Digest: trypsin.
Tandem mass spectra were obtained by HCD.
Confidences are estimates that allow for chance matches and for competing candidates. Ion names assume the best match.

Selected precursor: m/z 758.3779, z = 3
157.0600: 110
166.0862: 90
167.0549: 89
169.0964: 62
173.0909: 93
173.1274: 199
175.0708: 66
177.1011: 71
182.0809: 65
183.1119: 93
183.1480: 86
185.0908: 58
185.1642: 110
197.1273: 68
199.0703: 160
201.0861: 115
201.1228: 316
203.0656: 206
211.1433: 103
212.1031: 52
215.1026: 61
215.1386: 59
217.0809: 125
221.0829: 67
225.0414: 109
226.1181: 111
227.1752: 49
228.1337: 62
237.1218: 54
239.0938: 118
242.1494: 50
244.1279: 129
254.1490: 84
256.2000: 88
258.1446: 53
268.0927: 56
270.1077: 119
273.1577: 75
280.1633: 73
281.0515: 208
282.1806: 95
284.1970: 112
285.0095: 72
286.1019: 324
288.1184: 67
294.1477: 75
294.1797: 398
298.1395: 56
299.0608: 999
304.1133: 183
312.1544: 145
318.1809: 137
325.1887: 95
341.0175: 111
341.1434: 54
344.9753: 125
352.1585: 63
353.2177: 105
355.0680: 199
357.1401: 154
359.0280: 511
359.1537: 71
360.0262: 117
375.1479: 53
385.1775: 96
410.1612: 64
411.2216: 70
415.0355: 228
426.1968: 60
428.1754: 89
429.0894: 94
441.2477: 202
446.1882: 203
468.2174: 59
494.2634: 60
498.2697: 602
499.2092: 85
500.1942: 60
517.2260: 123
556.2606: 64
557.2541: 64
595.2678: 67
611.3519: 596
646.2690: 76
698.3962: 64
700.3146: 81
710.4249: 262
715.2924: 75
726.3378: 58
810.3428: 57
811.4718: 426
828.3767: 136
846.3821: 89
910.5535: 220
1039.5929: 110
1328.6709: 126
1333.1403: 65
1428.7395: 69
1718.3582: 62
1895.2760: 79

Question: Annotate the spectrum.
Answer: {"y2": 294.1797, "y3": 441.2477, "y4": 498.2697, "y5": 611.3519, "y6": 710.4249, "y7": 811.4718, "y8": 910.5535, "y9": 1039.5929, "y12": 1328.6709, "b2": 203.0656, "b3": 304.1133, "b4": 375.1479, "b5": 446.1882, "b6": 517.2260, "b7": 646.2690, "b9": 846.3821, "b3-H2O": 286.1019, "b4-H2O": 357.1401, "b5-H2O": 428.1754, "b6-H2O": 499.2092, "b8-H2O": 715.2924, "b9-H2O": 828.3767, "a2": 175.0708, "TAA-H2O internal": 226.1181, "TAA internal": 244.1279, "DTA-H2O internal": 270.1077, "DTA internal": 288.1184, "IGF internal": 318.1809, "DTAA internal": 359.1537}

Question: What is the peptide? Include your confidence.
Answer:
1. SDTAAAESLVDSSEVTVIGFFK (near certain, 99%)

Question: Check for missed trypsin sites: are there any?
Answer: No site was missed.

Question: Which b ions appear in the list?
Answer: b2, b3, b4, b5, b6, b7 and b9.